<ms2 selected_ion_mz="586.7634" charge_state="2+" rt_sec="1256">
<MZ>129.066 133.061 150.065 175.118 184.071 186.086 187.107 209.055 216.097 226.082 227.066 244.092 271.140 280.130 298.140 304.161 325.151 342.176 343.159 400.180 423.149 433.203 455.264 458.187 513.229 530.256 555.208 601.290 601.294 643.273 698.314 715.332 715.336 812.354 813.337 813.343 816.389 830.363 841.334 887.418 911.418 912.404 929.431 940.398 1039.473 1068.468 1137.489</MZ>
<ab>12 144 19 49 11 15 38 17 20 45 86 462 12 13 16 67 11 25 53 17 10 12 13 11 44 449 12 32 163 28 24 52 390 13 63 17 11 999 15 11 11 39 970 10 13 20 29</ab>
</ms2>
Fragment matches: y1 +R 175.118 | y2 +E 304.161 | y3 +E 433.203 | y4 +P 530.256 | y5 +A 601.294 | y6 +N 715.336 | y7 +D 830.363 | y8 +V 929.431 | b2 +DQ 244.092 | b3 +V 343.159 | b4 +D 458.187 | b6 +NA 643.273 | y4-NH3 513.229 | y6-NH3 698.314 | y7-H2O 812.354 | y7-NH3 813.337 | y8-H2O 911.418 | y8-NH3 912.404 | y9-H2O 1039.473 | b2-H2O 226.082 | b2-NH3 227.066 | b3-H2O 325.151 | b5-NH3 555.208 | a2 216.097 | int NA 186.086 | int APE-H2O 280.130 | int APE 298.140 | int VDNA 400.180
Proposed peptides: {"DQVDNAPEER": "almost certain, 99%"}
Formula: C46H73N15O21
Calculated monoisotopic mass: 1171.5105 Da
Mass error: +1.5 ppm
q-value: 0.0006
Protein's organism: Schaalia odontolytica
Order not shown by the fragments: D1-Q2

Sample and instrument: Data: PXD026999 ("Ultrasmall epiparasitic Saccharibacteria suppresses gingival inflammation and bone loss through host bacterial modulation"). The sample under study is from Schaalia odontolytica. Conditions of this sample: material: cell wall; medium: brain heart infusion (BHI) broth; time: 24 h growth; extract: mutanolysin-released cell wall proteins. The proteins underwent trypsin digestion. Run on Orbitrap Fusion.